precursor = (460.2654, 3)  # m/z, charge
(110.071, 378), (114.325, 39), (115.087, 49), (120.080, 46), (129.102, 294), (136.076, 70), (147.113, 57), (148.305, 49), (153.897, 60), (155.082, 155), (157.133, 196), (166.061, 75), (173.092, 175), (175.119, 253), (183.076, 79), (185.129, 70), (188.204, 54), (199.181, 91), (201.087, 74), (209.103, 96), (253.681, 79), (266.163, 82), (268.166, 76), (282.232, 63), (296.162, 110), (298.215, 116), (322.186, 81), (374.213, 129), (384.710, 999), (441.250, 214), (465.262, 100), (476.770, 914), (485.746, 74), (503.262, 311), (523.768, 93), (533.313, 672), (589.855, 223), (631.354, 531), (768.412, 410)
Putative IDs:
* EAILAIHKEAQR: 99%
Molecular formula: C60H103N19O18
Monoisotopic mass: 1377.7728 Da
Error: +1.1 ppm
Explained intensity: 79%
Cleavages seen: 9 of 11
Source protein: Alpha-actinin-4 (ACTN4, O43707)
Taxon: Homo sapiens
Measured neutral mass: 1377.774 Da
Peak identities:
110.071 → imm H
157.133 → int. AI-CO
173.092 → a2
175.119 → y1
183.076 → b2-H2O
185.129 → int. AI
201.087 → b2
266.163 → int. HK
296.162 → b3-H2O
298.215 → int. AIL
322.186 → int. AIH
374.213 → y3
384.710 → y6^2
441.250 → y7^2
476.770 → y8^2
503.262 → y4
533.313 → y9^2
589.855 → y10^2
631.354 → y5
768.412 → y6

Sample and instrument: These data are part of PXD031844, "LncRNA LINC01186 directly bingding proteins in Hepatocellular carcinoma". Species of origin: Homo sapiens. RNA pulldown from HepG2 lysate with biotinylated LINC01186 or EGFP RNA; SDS-PAGE, Coomassie staining, in-gel trypsin digestion, ZipTip C18 cleanup; LC-MS/MS on Orbitrap Fusion; Proteome Discoverer 2.1 search. The sample: strain: HepG2; material: cell lysate; extract: RNA pulldown, in-gel tryptic digest. Enzymatic digestion was performed using trypsin. The mass spectrometer used was Orbitrap Fusion, with HCD as the fragmentation method.